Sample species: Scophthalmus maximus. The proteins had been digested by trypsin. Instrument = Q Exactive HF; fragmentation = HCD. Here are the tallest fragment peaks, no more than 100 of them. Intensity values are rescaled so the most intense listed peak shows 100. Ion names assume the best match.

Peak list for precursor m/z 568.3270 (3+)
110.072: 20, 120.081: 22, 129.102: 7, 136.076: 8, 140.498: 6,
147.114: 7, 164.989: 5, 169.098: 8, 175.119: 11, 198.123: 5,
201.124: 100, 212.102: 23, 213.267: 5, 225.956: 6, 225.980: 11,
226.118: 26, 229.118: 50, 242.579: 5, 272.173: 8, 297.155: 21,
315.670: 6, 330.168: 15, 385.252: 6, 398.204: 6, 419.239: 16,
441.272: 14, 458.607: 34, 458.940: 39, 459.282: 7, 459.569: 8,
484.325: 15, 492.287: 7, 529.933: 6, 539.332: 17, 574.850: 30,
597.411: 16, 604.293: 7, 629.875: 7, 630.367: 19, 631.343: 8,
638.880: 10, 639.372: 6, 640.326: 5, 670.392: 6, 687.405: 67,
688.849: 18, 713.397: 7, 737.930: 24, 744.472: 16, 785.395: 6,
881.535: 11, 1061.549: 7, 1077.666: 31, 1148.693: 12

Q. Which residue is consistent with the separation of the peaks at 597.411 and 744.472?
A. It works out to 147.061, which fits phenylalanine (F) (residue mass 147.068).

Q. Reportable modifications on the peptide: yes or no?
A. No, none to report.

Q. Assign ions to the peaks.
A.
175.12	y1
272.17	y2
385.25	y3
484.33	y4
597.41	y5
744.47	y6
881.54	y7
441.27	y7++
1077.67	y9
539.33	y9++
1148.69	y10
574.85	y10++
638.88	y11++
687.41	y12++
458.61	y12+++
737.93	y13++
492.29	y13+++
229.12	b2
330.17	b3
630.37	y11-NH3++
201.12	a2
169.10	int AP
198.12	int PQ-CO
226.12	int PQ
297.16	int PQA
398.20	int TPQA
110.07	Imm-H
120.08	Imm-F
458.94	y12+++ isotope

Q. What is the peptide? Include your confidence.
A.
1. DITPQAPVHFLVIPR	99%